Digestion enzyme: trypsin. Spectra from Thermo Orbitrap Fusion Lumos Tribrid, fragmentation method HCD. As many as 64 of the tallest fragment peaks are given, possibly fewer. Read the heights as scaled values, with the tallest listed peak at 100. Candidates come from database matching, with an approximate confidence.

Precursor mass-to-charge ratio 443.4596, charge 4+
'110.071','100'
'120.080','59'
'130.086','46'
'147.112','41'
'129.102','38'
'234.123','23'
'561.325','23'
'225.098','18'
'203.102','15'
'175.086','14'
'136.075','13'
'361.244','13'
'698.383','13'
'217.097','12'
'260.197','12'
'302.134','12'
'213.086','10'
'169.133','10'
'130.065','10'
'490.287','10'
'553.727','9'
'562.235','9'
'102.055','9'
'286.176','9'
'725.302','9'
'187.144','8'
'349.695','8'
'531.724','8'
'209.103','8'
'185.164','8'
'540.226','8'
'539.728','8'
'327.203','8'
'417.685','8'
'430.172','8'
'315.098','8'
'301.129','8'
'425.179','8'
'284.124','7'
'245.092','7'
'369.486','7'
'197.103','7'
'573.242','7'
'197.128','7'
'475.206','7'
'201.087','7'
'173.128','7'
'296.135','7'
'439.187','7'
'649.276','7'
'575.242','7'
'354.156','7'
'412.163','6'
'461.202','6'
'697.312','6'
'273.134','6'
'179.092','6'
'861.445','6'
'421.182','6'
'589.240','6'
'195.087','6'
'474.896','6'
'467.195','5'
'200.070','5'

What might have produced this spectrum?
NFSHGTHEYHAETIK
Chance of being right: 99%

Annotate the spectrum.
110.07 [imm. H] | 120.08 [imm. F] | 130.09 [y1-NH3] | 147.11 [y1] | 129.10 [y1-H2O] | 234.12 [a2] | 561.33 [y5] | 225.10 [SH internal] | 136.08 [imm. Y] | 361.24 [y3] | 698.38 [y6] | 260.20 [y2] | 302.13 [AET internal] | 490.29 [y4] | 102.06 [imm. E] | 349.70 [y6++] | 209.10 [HA internal] | 430.17 [HEY internal] | 301.13 [YH internal] | 425.18 [GTHE internal] | 284.12 [AET-H2O internal] | 245.09 [b2-NH3] | 197.10 [SH-CO internal] | 201.09 [AE internal] | 296.14 [HGT internal] | 412.16 [HEY-H2O internal] | 273.13 [YH-CO internal] | 861.45 [y7] | 195.09 [HG internal] | 474.90 [y12+++]

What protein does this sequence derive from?
Pyruvate kinase PKM (PKM, P14618), residues 75 to 89.